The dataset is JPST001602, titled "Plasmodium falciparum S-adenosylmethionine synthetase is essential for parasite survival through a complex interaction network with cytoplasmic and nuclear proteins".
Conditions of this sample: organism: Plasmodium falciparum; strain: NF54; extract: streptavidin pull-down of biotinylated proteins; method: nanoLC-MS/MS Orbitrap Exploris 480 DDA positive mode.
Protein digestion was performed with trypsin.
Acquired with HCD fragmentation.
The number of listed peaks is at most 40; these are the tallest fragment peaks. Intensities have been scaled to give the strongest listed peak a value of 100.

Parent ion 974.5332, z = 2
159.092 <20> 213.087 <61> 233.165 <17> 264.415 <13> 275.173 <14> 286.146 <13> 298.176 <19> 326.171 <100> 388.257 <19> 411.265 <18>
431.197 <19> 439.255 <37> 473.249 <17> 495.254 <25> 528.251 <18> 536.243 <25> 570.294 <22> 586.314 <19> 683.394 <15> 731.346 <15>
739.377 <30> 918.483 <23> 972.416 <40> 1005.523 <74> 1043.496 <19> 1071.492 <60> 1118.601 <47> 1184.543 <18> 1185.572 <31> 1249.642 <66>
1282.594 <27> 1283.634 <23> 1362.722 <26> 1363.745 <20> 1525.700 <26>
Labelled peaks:
233.165,a2+
275.173,y2+
326.171,int PDI
388.257,y3+
439.255,int PDII
570.294,int PDIIM
586.314,b5+
918.483,y8+
1005.523,y9+
1118.601,y10+
1249.642,y11+
1362.722,y12+
Sequence: LFPDIIMISSTNDIIQK
Certainty: high, 90%
Modifications: none | Calculated mass: 1947.0387 Da | Error: +6.7 ppm | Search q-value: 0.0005 | Precursor neutral mass: 1947.052 Da | Order not fixed by the main ion series: L1-I5, S10-I14, Q16-K17
Apparently also in the isolation window: HYNISNDQVLVIGDAENDIAMLSNFK, charge 3, m/z 974.15; its peaks: y4+ 495.254, b4+ 528.251, y6+ 739.377, b8+ 972.416, b11+ 1283.634